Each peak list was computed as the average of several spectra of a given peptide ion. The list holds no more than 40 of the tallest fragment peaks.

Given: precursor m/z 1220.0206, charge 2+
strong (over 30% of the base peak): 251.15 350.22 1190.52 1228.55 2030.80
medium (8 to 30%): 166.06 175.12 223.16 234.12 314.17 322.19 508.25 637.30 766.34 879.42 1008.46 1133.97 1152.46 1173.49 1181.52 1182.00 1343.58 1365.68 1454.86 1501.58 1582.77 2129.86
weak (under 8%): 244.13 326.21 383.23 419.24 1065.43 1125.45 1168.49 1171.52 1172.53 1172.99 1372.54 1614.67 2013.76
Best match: LHVCGNNPTC(cam)DGYEIEEGEFR
Confidence in the match: 99%
Next best: n/a
Mods: carbamidomethylation on C10
Theoretical neutral mass: 2438.0267 Da
Residues whose order the peaks leave open: L1-H2, C4-C10, G18-E19
Annotated peaks: [(175.12, "y1"), (322.19, "y2"), (508.25, "y4"), (637.30, "y5"), (766.34, "y6"), (879.42, "y7"), (1008.46, "y8"), (1171.52, "y9"), (1228.55, "y10"), (1343.58, "y11"), (251.15, "b2"), (350.22, "b3"), (223.16, "a2"), (1172.53, "y9 iso1")]

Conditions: Species sampled: Escherichia coli. Fragmented by HCD.